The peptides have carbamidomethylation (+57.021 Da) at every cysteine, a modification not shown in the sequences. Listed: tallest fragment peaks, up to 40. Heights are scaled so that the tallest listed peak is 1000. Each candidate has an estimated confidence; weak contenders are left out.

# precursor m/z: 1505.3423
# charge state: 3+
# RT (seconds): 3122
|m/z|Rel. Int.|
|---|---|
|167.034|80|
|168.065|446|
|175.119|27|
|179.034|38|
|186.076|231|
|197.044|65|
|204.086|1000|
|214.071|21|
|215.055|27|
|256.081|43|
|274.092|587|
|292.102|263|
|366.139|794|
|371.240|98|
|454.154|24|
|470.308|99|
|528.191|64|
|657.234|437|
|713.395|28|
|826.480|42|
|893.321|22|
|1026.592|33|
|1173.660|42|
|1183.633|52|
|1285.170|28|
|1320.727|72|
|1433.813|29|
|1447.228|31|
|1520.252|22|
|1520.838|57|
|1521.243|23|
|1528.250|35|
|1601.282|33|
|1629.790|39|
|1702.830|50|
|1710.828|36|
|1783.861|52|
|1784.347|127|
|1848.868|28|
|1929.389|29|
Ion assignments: y1 +R (175.119), y3 +PV (371.240), y4 +V (470.308), y6 +QD (713.395), y7 +L (826.480), y9 +TV (1026.592), y10 +F (1173.660), y11 +F (1320.727), y12 +L (1433.813), y13 +S (1520.838), HexNAc-2H2O (168.065), HexNAc-H2O (186.076), HexNAc (204.086), NeuAc-H2O (274.092), NeuAc (292.102), HexHexNAc (366.139), Hex2HexNAc (528.191), HexHexNAcNeuAc (657.234), Y1²⁺ (1183.633), Y2²⁺ (1285.170), Y4²⁺ (1447.228), Y5²⁺ (1528.250)
ID: VSN[Glycan:HexNAc4Hex5Fuc1NeuAc2]QTLSLFFTVLQDVPVR
How sure: strong, 90%
Lower-ranked matches: none close
Molecular formula: C189H305N31O94; Precursor mass error: +0.3 ppm; Explained intensity: 86%; Bond coverage: 10 of 18; Precursor neutral mass: 4513.005 Da

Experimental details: The sample: material: plasma. Digestion of the proteins employed trypsin. Ion dissociation was performed by HCD.